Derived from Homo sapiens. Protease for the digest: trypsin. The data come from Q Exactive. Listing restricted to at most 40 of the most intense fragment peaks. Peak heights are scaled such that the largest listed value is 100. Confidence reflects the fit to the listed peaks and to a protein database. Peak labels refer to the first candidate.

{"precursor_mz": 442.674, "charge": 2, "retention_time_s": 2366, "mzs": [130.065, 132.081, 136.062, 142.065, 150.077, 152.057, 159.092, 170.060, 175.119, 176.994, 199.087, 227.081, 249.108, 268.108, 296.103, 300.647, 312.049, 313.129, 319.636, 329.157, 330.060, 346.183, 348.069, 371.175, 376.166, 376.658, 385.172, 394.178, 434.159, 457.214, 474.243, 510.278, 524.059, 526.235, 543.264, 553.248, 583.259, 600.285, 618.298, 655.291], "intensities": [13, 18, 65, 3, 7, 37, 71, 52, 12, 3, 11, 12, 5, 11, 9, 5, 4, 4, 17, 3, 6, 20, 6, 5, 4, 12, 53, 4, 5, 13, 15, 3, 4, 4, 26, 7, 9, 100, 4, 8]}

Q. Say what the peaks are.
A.
immonium W	159.092
y1	175.119
y6-H3PO4(2+)	300.647
b3-H3PO4	313.129
y3-NH3	329.157
y3	346.183
prec-NH3(2+)	434.159
y4-NH3	457.214
y4	474.243
y5-H3PO4	543.264
y6-H3PO4	600.285

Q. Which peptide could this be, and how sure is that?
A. {"WGS(ph)QGNR": 0.99}

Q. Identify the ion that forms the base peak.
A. The ion y6-H3PO4 accounts for m/z 600.285: the last 6 residues (GSQGNR), charge 1+ after loss of phosphoric acid.

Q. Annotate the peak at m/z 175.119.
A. The ion observed at m/z 175.119 is y1. It represents the last residue (R), charge 1+.